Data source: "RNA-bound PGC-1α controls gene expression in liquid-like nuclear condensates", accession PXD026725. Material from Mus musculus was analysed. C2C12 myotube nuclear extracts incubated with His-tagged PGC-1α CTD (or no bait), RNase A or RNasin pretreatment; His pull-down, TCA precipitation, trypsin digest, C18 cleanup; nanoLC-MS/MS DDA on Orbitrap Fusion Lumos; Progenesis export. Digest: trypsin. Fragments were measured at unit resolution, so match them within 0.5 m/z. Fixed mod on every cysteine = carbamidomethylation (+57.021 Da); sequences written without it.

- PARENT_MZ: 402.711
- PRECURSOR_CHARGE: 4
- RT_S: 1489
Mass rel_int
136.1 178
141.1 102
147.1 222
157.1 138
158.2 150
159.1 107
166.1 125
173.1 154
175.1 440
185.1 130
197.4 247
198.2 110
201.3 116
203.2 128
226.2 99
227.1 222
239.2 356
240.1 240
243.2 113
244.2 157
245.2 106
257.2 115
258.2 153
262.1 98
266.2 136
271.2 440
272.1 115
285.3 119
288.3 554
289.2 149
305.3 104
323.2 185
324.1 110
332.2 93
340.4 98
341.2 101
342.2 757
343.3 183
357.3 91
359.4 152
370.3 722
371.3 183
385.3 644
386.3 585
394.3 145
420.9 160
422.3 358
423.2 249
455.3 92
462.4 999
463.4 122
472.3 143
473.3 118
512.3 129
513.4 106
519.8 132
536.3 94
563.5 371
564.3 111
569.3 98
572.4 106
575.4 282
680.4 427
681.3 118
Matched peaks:
m/z 136.1: Y immonium
m/z 175.1: y1
m/z 243.2: a2
m/z 262.1: y2
m/z 271.2: b2
m/z 342.2: a3
m/z 370.3: b3
m/z 371.3: b3+i
m/z 462.4: y8^2
m/z 512.3: y4
m/z 519.8: y9^2
m/z 563.5: y10^2
m/z 680.4: y6
m/z 681.3: y6+i
Peptide: RNVLSDSRPASYSR (99%)
Formula: C66H110N24O23 | Calculated mass: 1606.8176 Da | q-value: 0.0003 | Source protein: Coronin-1B (Coro1b, Q9WUM3) | Order taken from the database: R1-N2, S7-R8, P9-A10, S11-Y12